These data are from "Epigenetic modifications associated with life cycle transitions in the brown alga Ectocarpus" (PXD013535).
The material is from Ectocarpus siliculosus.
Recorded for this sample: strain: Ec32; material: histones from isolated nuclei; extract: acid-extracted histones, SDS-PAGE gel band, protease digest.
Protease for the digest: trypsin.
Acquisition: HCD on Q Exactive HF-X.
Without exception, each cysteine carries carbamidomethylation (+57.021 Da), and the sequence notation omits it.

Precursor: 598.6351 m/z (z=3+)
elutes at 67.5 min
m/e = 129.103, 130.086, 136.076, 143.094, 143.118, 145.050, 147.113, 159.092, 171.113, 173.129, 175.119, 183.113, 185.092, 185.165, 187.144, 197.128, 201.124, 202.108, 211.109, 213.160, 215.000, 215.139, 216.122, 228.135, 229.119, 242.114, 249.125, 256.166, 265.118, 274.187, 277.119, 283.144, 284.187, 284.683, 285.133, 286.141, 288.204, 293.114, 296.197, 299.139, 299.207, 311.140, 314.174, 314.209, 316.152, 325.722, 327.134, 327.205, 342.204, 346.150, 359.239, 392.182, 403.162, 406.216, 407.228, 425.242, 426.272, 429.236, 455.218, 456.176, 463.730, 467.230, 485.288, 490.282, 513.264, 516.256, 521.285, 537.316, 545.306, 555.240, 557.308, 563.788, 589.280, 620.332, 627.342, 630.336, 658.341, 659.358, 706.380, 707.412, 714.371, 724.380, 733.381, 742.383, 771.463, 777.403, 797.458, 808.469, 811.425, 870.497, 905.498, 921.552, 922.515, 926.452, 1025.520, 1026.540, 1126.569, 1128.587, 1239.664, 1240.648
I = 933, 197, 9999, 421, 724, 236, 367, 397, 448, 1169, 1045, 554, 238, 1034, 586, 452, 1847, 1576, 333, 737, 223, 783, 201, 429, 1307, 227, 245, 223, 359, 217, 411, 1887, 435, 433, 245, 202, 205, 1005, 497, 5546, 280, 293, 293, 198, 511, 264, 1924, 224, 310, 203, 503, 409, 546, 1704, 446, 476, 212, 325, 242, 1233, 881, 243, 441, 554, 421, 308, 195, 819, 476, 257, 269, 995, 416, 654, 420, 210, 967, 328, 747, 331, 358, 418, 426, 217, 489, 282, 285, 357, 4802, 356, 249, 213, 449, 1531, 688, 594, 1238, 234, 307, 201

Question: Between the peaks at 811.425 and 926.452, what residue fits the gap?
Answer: The observed gap, 115.027, agrees with the residue mass of aspartate (D), 115.027.

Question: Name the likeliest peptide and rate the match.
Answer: {"YYEVITVDPSHMAIR": 0.99}

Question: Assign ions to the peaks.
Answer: 136.08 (imm. Y), 299.14 (a2), 811.43 (y7), 327.13 (b2), 201.12 (int. TV), 406.22 (y7++), 926.45 (y8), 229.12 (int. EV), 1126.57 (y10), 456.18 (b3), 173.13 (int. TV-CO), 175.12 (y1), 185.17 (int. VI-CO), 293.11 (int. YE), 563.79 (y10++), 463.73 (y8++), 215.14 (int. IT), 213.16 (int. VI), 1025.52 (y9), 620.33 (y11++), 187.14 (int. IT-CO), 183.11 (int. TV-H2O), 490.28 (y4), 316.15 (int. TVD), 359.24 (y3), 296.20 (int. VIT-H2O), 197.13 (int. IT-H2O), 513.26 (y9++), 627.34 (y5), 392.18 (int. YEV), 265.12 (int. YE-CO), 714.37 (y6), 211.11 (int. EV-H2O), 429.24 (int. ITVD), 342.20 (int. EVI), 314.17 (y5++), 555.24 (b4), 455.22 (y8-NH3++), 185.09 (int. PS), 288.20 (y2), 314.21 (int. VIT)

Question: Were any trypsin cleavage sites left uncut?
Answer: The peptide contains none.

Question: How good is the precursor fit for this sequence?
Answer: Computed m/z 598.6345, giving +0.9 ppm error.

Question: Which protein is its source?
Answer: Ribosomal protein L15 (Esi_0005_0174, D8LNT0), residues 129 to 143.